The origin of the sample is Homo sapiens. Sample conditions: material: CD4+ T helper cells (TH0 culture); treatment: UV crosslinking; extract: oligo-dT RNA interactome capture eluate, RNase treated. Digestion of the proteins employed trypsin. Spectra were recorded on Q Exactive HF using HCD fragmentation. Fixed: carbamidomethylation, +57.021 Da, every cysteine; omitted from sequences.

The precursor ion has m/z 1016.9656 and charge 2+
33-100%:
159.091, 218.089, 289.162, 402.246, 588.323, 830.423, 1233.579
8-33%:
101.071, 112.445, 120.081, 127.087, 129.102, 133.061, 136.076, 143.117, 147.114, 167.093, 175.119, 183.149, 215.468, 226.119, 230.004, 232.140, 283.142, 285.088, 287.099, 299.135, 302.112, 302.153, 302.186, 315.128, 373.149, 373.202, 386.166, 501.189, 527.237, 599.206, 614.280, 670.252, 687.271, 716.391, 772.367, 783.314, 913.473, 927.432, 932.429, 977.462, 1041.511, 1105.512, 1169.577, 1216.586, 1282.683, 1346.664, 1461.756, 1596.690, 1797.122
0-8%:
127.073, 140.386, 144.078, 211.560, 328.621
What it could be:
1. WDAENAIQQM[Oxidation]GGQWLGGR, probability 99%
PTMs: oxidation on M10; Formula: C87H129N27O28S; Theoretical neutral mass: 2031.9221 Da; Matched intensity: 51%; Protein match: Cytotoxic granule associated RNA binding protein TIA1 (TIA1, P31483); Residues: 158-175; Species: Homo sapiens; Precursor neutral mass: 2031.917 Da
Peak labels: y1 at 175.119 | y2 at 232.140 | y3 at 289.162 | y4 at 402.246 | y5 at 588.323 | y6 at 716.391 | y8 at 830.423 | y9 at 977.462 | y10 at 1105.512 | y11 at 1233.579 | y12 at 1346.664 | b2 at 302.112 | b3 at 373.149 | b6 at 687.271 | y11-64 at 1169.577 | b5-17 at 599.206 | b6-17 at 670.252 | internal AEN at 315.128 | internal AENA at 386.166 | immonium Q at 101.071 | immonium W at 159.091